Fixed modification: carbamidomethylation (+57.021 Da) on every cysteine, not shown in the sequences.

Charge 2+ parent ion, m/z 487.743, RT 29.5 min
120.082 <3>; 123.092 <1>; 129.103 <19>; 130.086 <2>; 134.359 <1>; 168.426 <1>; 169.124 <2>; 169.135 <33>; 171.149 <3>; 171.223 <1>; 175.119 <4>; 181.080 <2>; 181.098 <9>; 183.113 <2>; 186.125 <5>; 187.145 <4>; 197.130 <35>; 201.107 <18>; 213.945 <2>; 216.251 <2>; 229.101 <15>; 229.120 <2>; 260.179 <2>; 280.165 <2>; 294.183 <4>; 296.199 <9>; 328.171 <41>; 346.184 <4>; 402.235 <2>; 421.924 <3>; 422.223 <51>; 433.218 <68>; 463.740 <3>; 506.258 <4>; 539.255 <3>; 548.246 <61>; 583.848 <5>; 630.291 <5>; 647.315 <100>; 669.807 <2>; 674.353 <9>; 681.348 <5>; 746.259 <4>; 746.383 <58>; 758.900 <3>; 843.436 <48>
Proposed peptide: MPVVDSGNR
Estimated probability: 99%
Modified residues: none | Calculated mass: 973.4651 Da | Explained intensity: 83% | Bond coverage: 7 of 8 | From protein: PDCD10 and GCKIII kinases-associated protein 1 (PGCKA1, Q8IY42) | Residues: 264-272 | Protein's organism: Homo sapiens | Observed mass: 973.471 Da | Residues the ladder does not order: G7-N8
Ion assignments: 169.135 internal-PV-CO | 175.119 y(1) | 197.130 internal-PV | 201.107 a(2) | 229.101 b(2) | 296.199 internal-PVV | 328.171 b(3) | 346.184 y(3) | 422.223 y(8) 2+ | 433.218 y(4) | 548.246 y(5) | 630.291 y(6)-NH3 | 647.315 y(6) | 746.383 y(7) | 843.436 y(8)

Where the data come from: The sample was sourced from Homo sapiens. Acquired with HCD fragmentation.